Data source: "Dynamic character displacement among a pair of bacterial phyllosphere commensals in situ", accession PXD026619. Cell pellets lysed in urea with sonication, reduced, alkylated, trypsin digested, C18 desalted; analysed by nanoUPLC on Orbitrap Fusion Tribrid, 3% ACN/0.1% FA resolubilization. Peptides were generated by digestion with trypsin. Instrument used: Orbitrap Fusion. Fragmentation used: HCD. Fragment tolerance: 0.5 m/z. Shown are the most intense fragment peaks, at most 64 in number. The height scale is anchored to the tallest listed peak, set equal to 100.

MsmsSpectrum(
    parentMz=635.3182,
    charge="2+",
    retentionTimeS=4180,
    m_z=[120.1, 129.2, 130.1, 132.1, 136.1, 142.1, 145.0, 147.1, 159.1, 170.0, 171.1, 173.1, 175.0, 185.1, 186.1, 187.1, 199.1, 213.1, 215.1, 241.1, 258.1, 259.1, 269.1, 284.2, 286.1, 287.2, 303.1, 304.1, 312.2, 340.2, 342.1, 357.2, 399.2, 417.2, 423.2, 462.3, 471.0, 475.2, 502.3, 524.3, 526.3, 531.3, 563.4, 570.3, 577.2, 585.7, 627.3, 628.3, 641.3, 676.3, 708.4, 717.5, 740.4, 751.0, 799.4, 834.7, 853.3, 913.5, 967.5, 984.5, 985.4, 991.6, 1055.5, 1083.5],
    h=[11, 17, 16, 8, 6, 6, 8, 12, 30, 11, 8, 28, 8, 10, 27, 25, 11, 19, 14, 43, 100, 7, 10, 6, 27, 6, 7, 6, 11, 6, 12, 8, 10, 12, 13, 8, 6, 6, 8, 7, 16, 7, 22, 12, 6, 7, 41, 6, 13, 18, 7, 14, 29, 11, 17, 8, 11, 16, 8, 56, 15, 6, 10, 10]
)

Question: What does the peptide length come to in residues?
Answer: 11 residues.

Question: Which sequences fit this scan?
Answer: WVANGTAFFEK (confident, 99%)

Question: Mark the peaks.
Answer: 120.1 -> F immonium | 129.2 -> y1-H2O | 147.1 -> y1 | 258.1 -> a2 | 286.1 -> b2 | 357.2 -> b3 | 423.2 -> y3 | 570.3 -> y4 | 627.3 -> prec-NH3^2 | 641.3 -> y5 | 799.4 -> y7 | 913.5 -> y8 | 967.5 -> y9-NH3 | 984.5 -> y9 | 985.4 -> y9 13C | 1083.5 -> y10

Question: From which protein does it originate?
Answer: TonB-dependent receptor (N4G62_09630, A0ABU5LQV5, Sphingomonas sanguinis), residues 806 to 816.

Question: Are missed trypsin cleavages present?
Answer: None.

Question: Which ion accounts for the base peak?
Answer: Peak at m/z 258.1, assigned a2: the first 2 residues (WV), charge 1+, minus CO.

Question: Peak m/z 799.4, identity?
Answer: The peak at m/z 799.4 is assigned to y7, which represents the last 7 residues (GTAFFEK), charge 1+.